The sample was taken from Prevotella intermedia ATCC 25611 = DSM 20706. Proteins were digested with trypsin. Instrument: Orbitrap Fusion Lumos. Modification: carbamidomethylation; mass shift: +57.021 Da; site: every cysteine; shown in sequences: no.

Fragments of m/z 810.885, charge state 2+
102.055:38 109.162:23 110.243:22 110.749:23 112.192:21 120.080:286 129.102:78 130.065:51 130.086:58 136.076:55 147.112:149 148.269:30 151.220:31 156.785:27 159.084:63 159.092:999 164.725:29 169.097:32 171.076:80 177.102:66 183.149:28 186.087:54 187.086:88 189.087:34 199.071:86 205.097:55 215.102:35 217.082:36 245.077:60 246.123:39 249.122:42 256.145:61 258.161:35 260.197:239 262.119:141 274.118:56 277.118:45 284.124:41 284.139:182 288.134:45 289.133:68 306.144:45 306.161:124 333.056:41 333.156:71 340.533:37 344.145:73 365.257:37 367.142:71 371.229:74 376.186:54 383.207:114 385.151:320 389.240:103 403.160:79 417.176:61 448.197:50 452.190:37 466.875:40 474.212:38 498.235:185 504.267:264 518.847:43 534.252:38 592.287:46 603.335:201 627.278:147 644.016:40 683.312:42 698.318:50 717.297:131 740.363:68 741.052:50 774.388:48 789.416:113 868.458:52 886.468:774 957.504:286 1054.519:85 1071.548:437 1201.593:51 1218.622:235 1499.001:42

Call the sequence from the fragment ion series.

Precursor neutral mass is 1619.755 Da (m/z 810.885, charge state 2+).

From a start of water plus a proton (19.018), the y ions read from the C-terminal end:
y1 147.112: +128.094 = K
y2 260.197: +113.085 = L/I
y3 389.240: +129.043 = E
y4 504.267: +115.027 = D
y5 603.335: +99.068 = V
y6 789.416: +186.081 = W
y7 886.468: +97.052 = P
y8 957.504: +71.036 = A
y9 1071.548: +114.044 = N
y10 1218.622: +147.074 = F
Gap between the last y ion and the whole peptide (MH+): 402.14 = residues left unassigned

Reading from the N-terminal end, the b series starts at a proton (1.007):
b2 217.082: +216.075 = maybe D + T, or E + S; order not shown
b3 403.160: +186.078 = W

Together the steps give {216.075}WFNAPWVDELK, with each open stretch written as its mass. Mass does not tell L from I, so L stands for either.

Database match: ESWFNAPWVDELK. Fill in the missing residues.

- ES: calculated 216.075, observed 216.075
Whole peptide: calculated 1619.762 Da, measured 1619.755.

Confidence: very high
What each peak is: 159.092 -> immonium W, 886.468 -> y7, 1071.548 -> y9, 385.151 -> b3-H2O, 957.504 -> y8, 120.080 -> immonium F, 504.267 -> y4, 260.197 -> y2, 1218.622 -> y10, 603.335 -> y5, 498.235 -> internal PWVD, 284.139 -> internal PW, 147.112 -> y1, 627.278 -> internal PWVDE, 262.119 -> internal FN, 717.297 -> b6-H2O, 383.207 -> internal PWV, 789.416 -> y6, 389.240 -> y3, 199.071 -> b2-H2O, 1054.519 -> y9-NH3, 403.160 -> b3, 129.102 -> y1-H2O, 371.229 -> y3-H2O, 344.145 -> internal VDE, 333.156 -> internal FNA, 740.363 -> internal PWVDEL, 256.145 -> internal PW-CO, 245.077 -> internal DE, 130.086 -> y1-NH3, 274.118 -> internal SW, 186.087 -> internal NA, 868.458 -> y7-H2O, 1201.593 -> y10-NH3, 448.197 -> internal WFN, 246.123 -> internal SW-CO, 102.055 -> a1, 217.082 -> b2, 215.102 -> internal VD, 189.087 -> a2, 169.097 -> internal AP